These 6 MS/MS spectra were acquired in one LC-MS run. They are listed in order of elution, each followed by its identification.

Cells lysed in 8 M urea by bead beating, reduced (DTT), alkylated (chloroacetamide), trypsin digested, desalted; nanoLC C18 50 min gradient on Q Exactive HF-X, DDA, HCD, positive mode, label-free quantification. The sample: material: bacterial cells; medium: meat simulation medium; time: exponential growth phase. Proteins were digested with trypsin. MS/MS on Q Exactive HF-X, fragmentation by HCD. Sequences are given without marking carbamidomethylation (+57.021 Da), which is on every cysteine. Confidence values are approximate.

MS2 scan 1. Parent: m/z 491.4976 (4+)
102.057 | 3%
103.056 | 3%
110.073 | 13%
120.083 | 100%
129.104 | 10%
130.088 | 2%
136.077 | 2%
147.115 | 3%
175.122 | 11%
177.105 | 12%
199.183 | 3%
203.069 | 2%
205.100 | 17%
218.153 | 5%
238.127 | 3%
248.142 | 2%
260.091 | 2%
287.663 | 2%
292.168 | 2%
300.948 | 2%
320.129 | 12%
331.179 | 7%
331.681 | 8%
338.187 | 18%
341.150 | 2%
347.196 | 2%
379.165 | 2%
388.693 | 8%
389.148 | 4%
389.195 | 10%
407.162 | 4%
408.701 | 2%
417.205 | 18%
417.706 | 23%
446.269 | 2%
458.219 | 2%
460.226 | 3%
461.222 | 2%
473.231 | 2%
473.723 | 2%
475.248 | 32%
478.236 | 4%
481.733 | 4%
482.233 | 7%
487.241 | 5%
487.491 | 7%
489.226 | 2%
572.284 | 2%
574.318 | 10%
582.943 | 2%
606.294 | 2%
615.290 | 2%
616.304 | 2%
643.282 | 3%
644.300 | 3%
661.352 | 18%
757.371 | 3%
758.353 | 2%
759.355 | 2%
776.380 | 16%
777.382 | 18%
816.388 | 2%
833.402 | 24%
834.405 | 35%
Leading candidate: KQELHEEEVEEHVEAK [good]
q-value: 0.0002
Protein match: ATP-dependent zinc metalloprotease FtsH (ftsH, A0A4R9CGJ7)
Interpreted peaks: y1 = 147.115; y2 = 218.153; y3 = 347.196; y4 = 446.269; y5(2+) = 292.168; y6(3+) = 238.127; b12(2+) = 759.355; b15(3+) = 606.294; y1-H2O = 129.104; y1-NH3 = 130.088; b2-H2O(2+) = 120.083; p-NH3(4+) = 487.241; immonium E = 102.057; immonium H = 110.073; p-NH3(4+) isotope = 487.491
Probably mixed in: FGDSVHYR [z=2] - y1 = 175.122; b2 = 205.100; b3 = 320.129; y2 = 338.187; b4 = 407.162; y3 = 475.248; y4 = 574.318; y5 = 661.352; y6 = 776.380; y7 = 833.402

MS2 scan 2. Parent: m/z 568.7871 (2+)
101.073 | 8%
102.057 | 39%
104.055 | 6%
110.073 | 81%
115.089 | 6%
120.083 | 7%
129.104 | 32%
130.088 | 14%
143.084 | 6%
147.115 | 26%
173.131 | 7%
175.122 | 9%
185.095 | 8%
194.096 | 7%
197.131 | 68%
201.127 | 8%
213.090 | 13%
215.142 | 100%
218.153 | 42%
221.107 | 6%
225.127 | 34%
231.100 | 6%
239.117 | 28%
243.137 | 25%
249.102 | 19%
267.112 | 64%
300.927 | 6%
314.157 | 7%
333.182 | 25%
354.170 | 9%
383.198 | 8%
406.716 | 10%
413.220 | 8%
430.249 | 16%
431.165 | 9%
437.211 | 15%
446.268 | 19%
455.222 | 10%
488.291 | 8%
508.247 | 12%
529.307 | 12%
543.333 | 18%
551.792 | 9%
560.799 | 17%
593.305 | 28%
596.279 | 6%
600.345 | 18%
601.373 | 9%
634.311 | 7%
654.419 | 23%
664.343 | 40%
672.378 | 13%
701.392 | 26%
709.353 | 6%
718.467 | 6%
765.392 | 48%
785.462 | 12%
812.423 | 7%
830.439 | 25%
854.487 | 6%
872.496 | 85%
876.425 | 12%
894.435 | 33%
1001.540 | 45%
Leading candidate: ELETAM[+15.9949]LDAK [firm]
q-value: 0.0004
Protein match: Foldase protein PrsA (prsA, A0AAW8RA13)
Interpreted peaks: y1 = 147.115; y2 = 218.153; y3 = 333.182; y4 = 446.268; y5 = 593.305; y6 = 664.343; y7 = 765.392; y7(2+) = 383.198; y8 = 894.435; b2 = 243.137; y1-H2O = 129.104; y1-NH3 = 130.088; y2-NH3 = 201.127; y5-CH4SO = 529.307; y6-CH4SO = 600.345; y7-CH4SO = 701.392; y8-CH4SO = 830.439; y8-H2O = 876.425; b2-H2O = 225.127; b3-H2O = 354.170; b4-H2O = 455.222; a1 = 102.057; a2 = 215.142; immonium M = 104.055

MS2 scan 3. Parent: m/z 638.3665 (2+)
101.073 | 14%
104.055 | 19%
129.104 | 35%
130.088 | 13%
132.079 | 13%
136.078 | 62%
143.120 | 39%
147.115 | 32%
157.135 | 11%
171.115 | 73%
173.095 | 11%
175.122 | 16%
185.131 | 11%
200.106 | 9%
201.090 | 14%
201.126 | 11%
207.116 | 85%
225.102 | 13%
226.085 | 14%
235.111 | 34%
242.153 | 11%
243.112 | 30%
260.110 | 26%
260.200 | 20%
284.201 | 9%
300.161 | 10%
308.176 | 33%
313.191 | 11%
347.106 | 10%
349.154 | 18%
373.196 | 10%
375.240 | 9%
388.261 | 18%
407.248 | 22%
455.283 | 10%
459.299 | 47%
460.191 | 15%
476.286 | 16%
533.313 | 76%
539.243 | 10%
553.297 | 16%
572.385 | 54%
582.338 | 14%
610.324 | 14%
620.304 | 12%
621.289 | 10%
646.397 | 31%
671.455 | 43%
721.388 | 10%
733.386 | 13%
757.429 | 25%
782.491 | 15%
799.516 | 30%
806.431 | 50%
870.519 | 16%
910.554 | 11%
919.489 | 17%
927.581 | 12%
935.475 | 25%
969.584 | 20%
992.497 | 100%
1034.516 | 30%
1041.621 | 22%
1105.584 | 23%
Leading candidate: AYNQQVLAQLK [firm]
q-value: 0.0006
Interpreted peaks: y1 = 147.115; y2 = 260.200; y3 = 388.261; y4 = 459.299; y5 = 572.385; y6 = 671.455; y7 = 799.516; y8 = 927.581; y9 = 1041.621; b2 = 235.111; b3 = 349.154; y1-H2O = 129.104; y1-NH3 = 130.088; y7-NH3 = 782.491; y8-NH3 = 910.554; b4-NH3 = 460.191; a2 = 207.116; internal LAQ = 313.191; immonium Q = 101.073; immonium Y = 136.078
Probably mixed in: VALGECIGTTVR [z=2] - b2 = 171.115; y1 = 175.122; b3 = 284.201; y3 = 375.240; y5 = 533.313; y6 = 646.397; y7 = 806.431; y8 = 935.475; y9 = 992.497; y10 = 1105.584

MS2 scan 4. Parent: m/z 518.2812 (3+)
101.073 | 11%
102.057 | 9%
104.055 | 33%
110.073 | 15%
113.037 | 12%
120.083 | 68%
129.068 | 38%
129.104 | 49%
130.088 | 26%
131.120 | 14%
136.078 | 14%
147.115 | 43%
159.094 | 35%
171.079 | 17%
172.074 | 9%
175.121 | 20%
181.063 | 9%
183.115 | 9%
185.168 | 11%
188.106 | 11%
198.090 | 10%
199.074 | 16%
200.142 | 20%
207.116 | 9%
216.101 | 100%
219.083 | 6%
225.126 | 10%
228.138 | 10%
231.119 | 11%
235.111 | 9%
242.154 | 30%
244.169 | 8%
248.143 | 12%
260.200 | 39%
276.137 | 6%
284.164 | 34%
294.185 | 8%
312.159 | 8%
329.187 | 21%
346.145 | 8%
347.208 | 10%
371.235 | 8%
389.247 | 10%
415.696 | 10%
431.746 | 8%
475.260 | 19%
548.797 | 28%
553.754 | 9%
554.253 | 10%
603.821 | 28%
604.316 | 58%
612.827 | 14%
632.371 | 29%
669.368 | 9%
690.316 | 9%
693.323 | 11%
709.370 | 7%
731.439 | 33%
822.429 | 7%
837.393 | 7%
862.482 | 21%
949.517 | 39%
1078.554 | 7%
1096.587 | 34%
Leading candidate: TNIQFSMVDKELK [firm]
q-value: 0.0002
Protein match: Tyrosine-protein kinase CpsD (CKN69_01920, A0A2R7ZYZ3)
Interpreted peaks: y1 = 147.115; y2 = 260.200; y3 = 389.247; y5 = 632.371; y6 = 731.439; y7 = 862.482; y7(2+) = 431.746; y8 = 949.517; y8(2+) = 475.260; y9 = 1096.587; y9(2+) = 548.797; y10(2+) = 612.827; y11(2+) = 669.368; b2 = 216.101; b3 = 329.187; b5 = 604.316; y1-H2O = 129.104; y1-NH3 = 130.088; y3-H2O = 371.235; y10-H2O(2+) = 603.821; b2-H2O = 198.090; b2-NH3 = 199.074; b3-NH3 = 312.159; a2 = 188.106; internal NI-CO = 200.142; internal FS-CO = 207.116; internal SM = 219.083; internal NI = 228.138; internal MV = 231.119; internal FS = 235.111; internal IQ = 242.154; internal QF-CO = 248.143; internal QF = 276.137; immonium Q = 101.073; immonium E = 102.057; immonium M = 104.055; immonium F = 120.083

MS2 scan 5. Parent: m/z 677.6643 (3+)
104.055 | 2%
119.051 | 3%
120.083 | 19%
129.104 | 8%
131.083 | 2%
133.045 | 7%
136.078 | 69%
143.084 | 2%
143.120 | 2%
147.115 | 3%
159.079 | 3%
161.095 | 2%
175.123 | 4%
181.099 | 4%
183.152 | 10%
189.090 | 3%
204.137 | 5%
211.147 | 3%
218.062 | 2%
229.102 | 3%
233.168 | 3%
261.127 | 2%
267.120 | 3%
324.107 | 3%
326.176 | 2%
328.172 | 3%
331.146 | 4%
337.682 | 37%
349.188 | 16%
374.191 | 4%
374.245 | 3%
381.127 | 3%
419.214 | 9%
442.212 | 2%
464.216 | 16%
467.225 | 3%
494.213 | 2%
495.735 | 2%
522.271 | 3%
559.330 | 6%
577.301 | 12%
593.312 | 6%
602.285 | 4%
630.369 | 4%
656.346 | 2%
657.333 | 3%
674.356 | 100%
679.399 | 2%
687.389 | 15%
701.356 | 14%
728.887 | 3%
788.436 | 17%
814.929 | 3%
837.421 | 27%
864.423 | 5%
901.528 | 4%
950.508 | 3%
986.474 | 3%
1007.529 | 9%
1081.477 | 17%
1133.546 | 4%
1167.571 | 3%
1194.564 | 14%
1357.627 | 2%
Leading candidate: KMNPMVYCGLYPIDSSR [firm]
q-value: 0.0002
Interpreted peaks: y1 = 175.123; y3 = 349.188; y4 = 464.216; y5 = 577.301; y6 = 674.356; y6(2+) = 337.682; y7 = 837.421; y7(2+) = 419.214; y8 = 950.508; y9 = 1007.529; y10 = 1167.571; b3 = 374.191; b5 = 602.285; b6 = 701.356; b7 = 864.423; b9 = 1081.477; b10 = 1194.564; b11 = 1357.627; y6-H2O = 656.346; y6-NH3 = 657.333; internal PI-CO = 183.152; internal PI = 211.147; internal CG = 218.062; internal PM = 229.102; internal YP = 261.127; internal YC = 324.107; internal PID = 326.176; internal PMV = 328.172; internal CGL = 331.146; internal YCG = 381.127; internal YCGL = 494.213; immonium M = 104.055; immonium C(cam) = 133.045; immonium Y = 136.078

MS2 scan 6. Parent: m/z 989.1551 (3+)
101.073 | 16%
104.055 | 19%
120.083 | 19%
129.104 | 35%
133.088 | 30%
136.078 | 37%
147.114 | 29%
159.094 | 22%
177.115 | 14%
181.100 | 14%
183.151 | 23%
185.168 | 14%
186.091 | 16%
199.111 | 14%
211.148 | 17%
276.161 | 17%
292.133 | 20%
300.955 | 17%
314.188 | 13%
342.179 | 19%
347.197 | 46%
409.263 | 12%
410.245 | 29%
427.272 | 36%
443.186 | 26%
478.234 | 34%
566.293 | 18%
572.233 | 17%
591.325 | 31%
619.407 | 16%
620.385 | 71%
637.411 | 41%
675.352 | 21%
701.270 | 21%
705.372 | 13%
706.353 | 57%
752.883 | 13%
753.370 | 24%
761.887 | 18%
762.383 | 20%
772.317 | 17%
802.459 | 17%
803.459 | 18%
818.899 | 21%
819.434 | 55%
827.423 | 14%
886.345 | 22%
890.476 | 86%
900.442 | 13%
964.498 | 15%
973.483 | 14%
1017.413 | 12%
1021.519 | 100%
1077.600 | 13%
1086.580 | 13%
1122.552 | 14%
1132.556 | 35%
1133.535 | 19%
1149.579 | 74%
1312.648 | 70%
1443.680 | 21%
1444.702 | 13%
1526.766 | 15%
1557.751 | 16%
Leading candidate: QGKLPLPTEDEEANMYQMAIDLMAEK [firm]
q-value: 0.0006
Interpreted peaks: y1 = 147.114; y2 = 276.161; y3 = 347.197; y4 = 478.234; y5 = 591.325; y6 = 706.353; y7 = 819.434; y8 = 890.476; y9 = 1021.519; y10 = 1149.579; y11 = 1312.648; y12 = 1443.680; b2 = 186.091; b3 = 314.188; b4 = 427.272; b6 = 637.411; b14(2+) = 761.887; y1-H2O = 129.104; y10-NH3 = 1132.556; y10-H2O(2+) = 566.293; b4-H2O = 409.263; b4-NH3 = 410.245; b6-H2O = 619.407; b6-NH3 = 620.385; b14-H2O(2+) = 752.883; b14-NH3(2+) = 753.370; b15-NH3(2+) = 818.899; a1 = 101.073; internal PT-H2O = 181.100; internal LP-CO = 183.151; internal PT = 199.111; internal LP = 211.148; internal YQ = 292.133; internal PTED = 443.186; internal PTEDEE = 701.270; immonium M = 104.055; immonium Y = 136.078; b14(2+) isotope = 762.383